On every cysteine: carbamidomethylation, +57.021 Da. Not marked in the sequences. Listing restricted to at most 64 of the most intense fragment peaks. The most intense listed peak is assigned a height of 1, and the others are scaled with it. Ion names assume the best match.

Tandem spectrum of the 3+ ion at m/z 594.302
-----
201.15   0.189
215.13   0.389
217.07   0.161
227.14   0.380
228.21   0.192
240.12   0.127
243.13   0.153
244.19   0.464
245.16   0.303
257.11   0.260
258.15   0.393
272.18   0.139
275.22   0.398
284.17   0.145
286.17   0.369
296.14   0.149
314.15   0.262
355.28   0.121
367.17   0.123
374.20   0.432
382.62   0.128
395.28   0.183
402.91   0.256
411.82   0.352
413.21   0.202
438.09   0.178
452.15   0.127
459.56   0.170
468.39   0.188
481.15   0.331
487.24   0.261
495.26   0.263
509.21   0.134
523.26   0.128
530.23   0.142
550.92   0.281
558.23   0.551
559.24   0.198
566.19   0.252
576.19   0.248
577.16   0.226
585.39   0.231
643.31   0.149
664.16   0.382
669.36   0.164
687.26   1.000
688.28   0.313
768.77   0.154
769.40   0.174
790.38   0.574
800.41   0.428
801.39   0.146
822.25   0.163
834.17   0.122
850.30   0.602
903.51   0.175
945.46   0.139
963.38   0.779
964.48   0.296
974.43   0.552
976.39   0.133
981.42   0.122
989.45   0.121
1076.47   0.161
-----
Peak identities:
  217.07 a2
  244.19 y4^2
  257.11 y2-H2O
  275.22 y2
  374.20 y3
  487.24 y4
  558.23 y5
  559.24 y5 isotope
  664.16 b6-H2O
  669.36 y6-H2O
  687.26 y6
  688.28 y6 isotope
  768.77 y13^2
  800.41 y7
  801.39 y7 isotope
  981.42 b8
Interpretation: EDGENHWLIEALVQK - 99%
Modifications: none | Theoretical neutral mass: 1779.8792 Da | Bonds covered: 7 of 14 | Source protein: Uncharacterized protein YwpF (ywpF, P94588) | Location: 35-49 | Neutral mass: 1779.884 Da | Order not fixed by the main ion series: E1-D2, G3-L8, Q14-K15

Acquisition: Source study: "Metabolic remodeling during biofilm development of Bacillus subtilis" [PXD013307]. Source organism: Bacillus subtilis subsp. subtilis NCIB 3610 = ATCC 6051 = DSM 10. Recorded for this sample: strain: NCIB 3610; material: pellicle biofilm cells; time: 28 h. The enzyme used for digestion was trypsin. The peptide ions were fragmented by HCD. Fragments were measured at unit resolution, so match them within 0.5 m/z.